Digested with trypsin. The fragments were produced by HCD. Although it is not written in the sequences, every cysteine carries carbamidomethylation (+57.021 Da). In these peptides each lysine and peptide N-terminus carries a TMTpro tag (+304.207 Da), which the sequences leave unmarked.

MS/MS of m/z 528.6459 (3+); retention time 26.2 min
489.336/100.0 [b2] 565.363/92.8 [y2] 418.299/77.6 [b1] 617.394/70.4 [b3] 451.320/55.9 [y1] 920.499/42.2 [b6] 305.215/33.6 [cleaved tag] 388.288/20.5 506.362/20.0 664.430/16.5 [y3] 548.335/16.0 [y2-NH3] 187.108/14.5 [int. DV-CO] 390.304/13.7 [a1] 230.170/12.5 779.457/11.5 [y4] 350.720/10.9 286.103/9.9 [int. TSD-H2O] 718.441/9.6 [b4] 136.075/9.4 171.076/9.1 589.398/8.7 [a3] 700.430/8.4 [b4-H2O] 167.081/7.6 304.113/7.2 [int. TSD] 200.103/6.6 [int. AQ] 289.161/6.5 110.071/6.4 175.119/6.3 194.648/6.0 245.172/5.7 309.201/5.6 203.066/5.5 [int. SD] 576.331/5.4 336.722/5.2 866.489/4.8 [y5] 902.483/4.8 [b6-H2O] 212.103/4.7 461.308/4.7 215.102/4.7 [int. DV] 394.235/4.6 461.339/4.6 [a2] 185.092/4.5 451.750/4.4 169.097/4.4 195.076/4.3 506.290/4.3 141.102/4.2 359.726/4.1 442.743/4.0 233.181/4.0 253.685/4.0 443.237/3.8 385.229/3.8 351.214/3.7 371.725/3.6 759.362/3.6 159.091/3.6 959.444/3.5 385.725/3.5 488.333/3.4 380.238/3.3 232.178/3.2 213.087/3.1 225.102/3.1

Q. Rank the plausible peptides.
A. LAQTSDVNK
Assignment confidence: 0.99
Runners-up: -

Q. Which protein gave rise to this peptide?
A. Rho GTPase-activating protein 17 (ARHGAP17, Q68EM7), residues 385 to 393.